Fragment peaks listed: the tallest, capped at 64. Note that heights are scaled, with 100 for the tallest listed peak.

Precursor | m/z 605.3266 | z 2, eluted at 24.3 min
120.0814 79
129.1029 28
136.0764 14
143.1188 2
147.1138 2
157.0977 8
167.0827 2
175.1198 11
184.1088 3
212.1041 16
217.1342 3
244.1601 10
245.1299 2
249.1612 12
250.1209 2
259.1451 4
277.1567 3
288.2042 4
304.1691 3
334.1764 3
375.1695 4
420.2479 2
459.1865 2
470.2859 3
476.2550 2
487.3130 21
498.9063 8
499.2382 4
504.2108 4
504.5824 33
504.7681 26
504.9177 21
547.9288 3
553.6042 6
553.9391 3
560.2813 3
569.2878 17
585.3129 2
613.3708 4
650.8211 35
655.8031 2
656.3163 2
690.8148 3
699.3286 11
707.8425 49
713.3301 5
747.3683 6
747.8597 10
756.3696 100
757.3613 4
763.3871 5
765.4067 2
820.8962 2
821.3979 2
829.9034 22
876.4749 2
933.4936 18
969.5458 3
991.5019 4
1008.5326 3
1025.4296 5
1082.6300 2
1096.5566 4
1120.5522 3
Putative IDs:
#1 LYGLDEVTATK 0.90
Molecular formula: C54H88N12O19
Theoretical neutral mass: 1208.6289 Da
Error: +8.1 ppm
Organism: Acididesulfobacillus acetoxydans
Measured neutral mass: 1208.639 Da
Peak labels: 147.1138 (y1), 420.2479 (y4), 763.3871 (y7), 876.4749 (y8), 933.4936 (y9), 1096.5566 (y10), 277.1567 (b2), 334.1764 (b3), 129.1029 (y1-H2O), 259.1451 (b2-H2O), 249.1612 (a2), 136.0764 (imm. Y)
Probable co-eluting peptide: GVFPNYEGSVYDGVRR/3 at m/z 605.64, with 157.0977 (b2), 175.1198 (y1), 304.1691 (b3), 487.3130 (y4), 765.4067 (y6), 1008.5326 (y9)

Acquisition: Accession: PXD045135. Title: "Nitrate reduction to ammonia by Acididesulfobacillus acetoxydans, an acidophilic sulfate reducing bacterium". Biological source: Acididesulfobacillus acetoxydans. Sample details: strain: DSM 29876; material: cells; medium: anoxic basal medium with glycerol and yeast extract; time: mid-exponential phase; treatment: nitrate as electron acceptor (20 mM nitrate). Proteins were proteolysed with trypsin. Setup: Orbitrap Exploris 480, HCD.